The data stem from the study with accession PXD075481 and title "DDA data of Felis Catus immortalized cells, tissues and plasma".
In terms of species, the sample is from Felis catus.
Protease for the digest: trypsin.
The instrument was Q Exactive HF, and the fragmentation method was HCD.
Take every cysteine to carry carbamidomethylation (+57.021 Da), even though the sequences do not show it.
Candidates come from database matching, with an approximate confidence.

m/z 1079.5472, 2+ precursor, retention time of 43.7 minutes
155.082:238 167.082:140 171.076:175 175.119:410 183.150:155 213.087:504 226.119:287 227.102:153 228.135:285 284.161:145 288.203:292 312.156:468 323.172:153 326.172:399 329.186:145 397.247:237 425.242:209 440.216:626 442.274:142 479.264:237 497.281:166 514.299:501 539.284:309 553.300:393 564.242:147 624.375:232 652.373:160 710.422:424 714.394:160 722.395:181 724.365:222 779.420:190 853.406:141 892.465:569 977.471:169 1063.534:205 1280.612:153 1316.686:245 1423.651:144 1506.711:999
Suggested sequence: LPDVQVPEGELQESSAGAGFK [fairly high, 90%]
Modified residues: none; Formula: C94H148N24O34; Monoisotopic mass: 2157.0590 Da; Precursor error: +9.7 ppm; Intensity explained: 44%; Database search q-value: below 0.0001; From protein: PDZ domain-containing protein (ALPK3, A0ABI7XKR1); Organism: Felis catus; Measured neutral mass: 2157.080 Da; Stretches of unproven order: L1-D3, P7-E8, G9-Q12, S14-A16, G17-K21
Fragment annotation:
479.264 → y5
724.365 → y8 +SSA
853.406 → y9 +E
1280.612 → y13
1506.711 → y15 +PE
326.172 → b3 +LPD
425.242 → b4 +V
553.300 → b5 +Q
652.373 → b6 +V
183.150 → a2
397.247 → a4
624.375 → a6
312.156 → internal PDV
440.216 → internal PDVQ
539.284 → internal PDVQV